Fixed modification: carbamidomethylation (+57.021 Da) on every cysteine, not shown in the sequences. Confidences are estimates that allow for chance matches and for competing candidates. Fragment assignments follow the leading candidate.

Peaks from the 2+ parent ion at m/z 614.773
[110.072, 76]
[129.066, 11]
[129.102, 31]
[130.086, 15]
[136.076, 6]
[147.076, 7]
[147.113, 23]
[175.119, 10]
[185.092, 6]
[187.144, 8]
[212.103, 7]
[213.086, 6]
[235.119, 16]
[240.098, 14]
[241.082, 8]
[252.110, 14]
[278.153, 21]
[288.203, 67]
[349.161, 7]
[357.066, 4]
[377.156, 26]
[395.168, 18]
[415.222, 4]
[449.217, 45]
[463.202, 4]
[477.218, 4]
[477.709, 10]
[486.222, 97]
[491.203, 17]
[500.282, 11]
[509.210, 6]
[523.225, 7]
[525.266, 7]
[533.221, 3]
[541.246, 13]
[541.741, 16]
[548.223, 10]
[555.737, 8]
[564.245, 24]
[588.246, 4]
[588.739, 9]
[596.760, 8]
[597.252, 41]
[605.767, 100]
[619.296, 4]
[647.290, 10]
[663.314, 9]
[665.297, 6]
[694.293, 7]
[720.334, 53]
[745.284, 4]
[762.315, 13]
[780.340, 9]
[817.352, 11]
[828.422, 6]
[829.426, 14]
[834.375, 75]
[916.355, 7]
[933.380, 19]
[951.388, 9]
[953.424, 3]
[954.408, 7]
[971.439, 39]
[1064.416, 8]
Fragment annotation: 605.767 p-H2O++, 486.222 y9++, 110.072 imm(H), 834.375 y8, 720.334 y7, 449.217 y4, 971.439 y9, 129.102 y1-H2O, 377.156 b3-H2O, 564.245 y5, 147.113 y1, 278.153 y2, 933.380 b9-H2O, 395.168 b3, 491.203 b4-H2O, 541.741 y10-NH3++, 130.086 y1-NH3, 252.110 int HN, 240.098 b2-H2O, 762.315 b7-H2O, 541.246 y10-H2O++, 817.352 y8-NH3, 647.290 b6-H2O, 477.709 y9-NH3++, 548.223 b5-H2O, 663.314 y6, 951.388 b9, 241.082 b2-NH3, 1064.416 b10-H2O, 954.408 y9-NH3, 665.297 b6, 509.210 b4, 477.218 y9-H2O++, 953.424 y9-H2O
Best hit: EQHNGVDGNMK [0.99]
Modifications: none
Calculated mass: 1227.5302 Da
Matched intensity: 73%
Bond coverage: 8 of 10
From protein: Metastasis-associated protein MTA1 (MTA1, Q13330)
Location: 586-596

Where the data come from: Organism of origin: Homo sapiens. Fragmentation was carried out by HCD.